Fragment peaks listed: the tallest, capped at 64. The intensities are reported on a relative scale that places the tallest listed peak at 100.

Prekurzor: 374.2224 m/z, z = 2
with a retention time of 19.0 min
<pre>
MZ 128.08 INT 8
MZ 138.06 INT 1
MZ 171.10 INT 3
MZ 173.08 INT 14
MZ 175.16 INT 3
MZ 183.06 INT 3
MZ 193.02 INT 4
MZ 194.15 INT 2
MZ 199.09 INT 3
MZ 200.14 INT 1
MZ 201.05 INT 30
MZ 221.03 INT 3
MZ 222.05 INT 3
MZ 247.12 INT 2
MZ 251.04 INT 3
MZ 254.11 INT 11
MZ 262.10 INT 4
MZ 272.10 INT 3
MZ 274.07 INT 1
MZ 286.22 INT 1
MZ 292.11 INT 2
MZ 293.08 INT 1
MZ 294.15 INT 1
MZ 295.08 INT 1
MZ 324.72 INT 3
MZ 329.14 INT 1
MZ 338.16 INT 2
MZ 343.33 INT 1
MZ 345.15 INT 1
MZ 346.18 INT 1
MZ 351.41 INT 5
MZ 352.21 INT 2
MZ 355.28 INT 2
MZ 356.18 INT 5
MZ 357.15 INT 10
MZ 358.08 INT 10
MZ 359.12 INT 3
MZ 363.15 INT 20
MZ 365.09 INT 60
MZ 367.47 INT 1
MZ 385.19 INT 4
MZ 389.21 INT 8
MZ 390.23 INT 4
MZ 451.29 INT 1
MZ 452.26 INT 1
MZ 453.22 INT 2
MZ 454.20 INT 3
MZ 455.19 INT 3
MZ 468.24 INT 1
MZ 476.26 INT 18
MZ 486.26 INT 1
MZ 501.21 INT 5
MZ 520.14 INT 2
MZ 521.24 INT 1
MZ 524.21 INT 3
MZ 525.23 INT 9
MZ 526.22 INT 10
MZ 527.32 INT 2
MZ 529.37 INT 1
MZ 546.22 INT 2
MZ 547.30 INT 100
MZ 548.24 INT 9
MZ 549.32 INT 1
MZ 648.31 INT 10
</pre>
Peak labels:
175.16: y_1 +R
262.10: y_2 +S
363.15: y_3 +T
476.26: y_4 +L
547.30: y_5 +A
648.31: y_6 +T
324.72: y_6++
201.05: b_2 +VT
272.10: b_3 +A
385.19: b_4 +L
183.06: b_2-H2O
254.11: b_3-H2O
173.08: a_2
365.09: precursor-H2O++
548.24: y_5 iso1
Call: VTALTSR
ID confidence: 0.99
PTMs: none | Intensity explained: 66% | Observed mass: 746.430 Da

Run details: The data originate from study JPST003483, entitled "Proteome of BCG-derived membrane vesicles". Sample species: Mycobacterium tuberculosis variant bovis BCG. Recorded for this sample: strain: BCG; material: membrane vesicles; extract: SDS-PAGE in-gel tryptic digest. enzyme=trypsin. Acquisition instrument: LTQ Orbitrap Velos Pro. Low-resolution MS/MS; allow 0.5 m/z on fragment masses.